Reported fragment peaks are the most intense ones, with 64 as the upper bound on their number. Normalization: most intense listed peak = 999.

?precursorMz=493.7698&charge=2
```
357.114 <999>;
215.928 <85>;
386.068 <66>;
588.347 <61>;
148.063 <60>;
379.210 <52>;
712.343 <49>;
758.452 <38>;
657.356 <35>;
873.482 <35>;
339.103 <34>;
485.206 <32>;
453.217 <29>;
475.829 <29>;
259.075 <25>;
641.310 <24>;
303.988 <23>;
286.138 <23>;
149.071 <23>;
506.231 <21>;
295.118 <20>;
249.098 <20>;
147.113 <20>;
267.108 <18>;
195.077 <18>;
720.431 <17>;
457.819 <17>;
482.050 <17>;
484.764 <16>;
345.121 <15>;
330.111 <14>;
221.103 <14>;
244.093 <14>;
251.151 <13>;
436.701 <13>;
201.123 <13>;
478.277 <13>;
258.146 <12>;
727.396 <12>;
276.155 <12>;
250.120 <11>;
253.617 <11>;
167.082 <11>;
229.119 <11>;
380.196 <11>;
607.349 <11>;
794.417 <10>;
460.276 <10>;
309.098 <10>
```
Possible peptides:
1. EHLFALEK, high, 90%
Molecular formula: C46H71N11O13 | Theoretical neutral mass: 985.5233 Da | Precursor mass error: +1.8 ppm | Cleavages seen: 5 of 7 | Taxon: Danio rerio
Annotation:
147.113 → y1
276.155 → y2
460.276 → y4
607.349 → y5
720.431 → y6
267.108 → b2
380.196 → b3
258.146 → y2-H2O
249.098 → b2-H2O
484.764 → precursor-H2O++

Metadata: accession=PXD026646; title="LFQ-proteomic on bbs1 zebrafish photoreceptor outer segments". The sample was sourced from Danio rerio. The sample: material: photoreceptor outer segments (retina); genotype: bbs1 knockout; time: adult, 5 months; extract: sucrose gradient enriched outer segments. The proteins were cleaved with trypsin. Acquired on Q Exactive HF with HCD.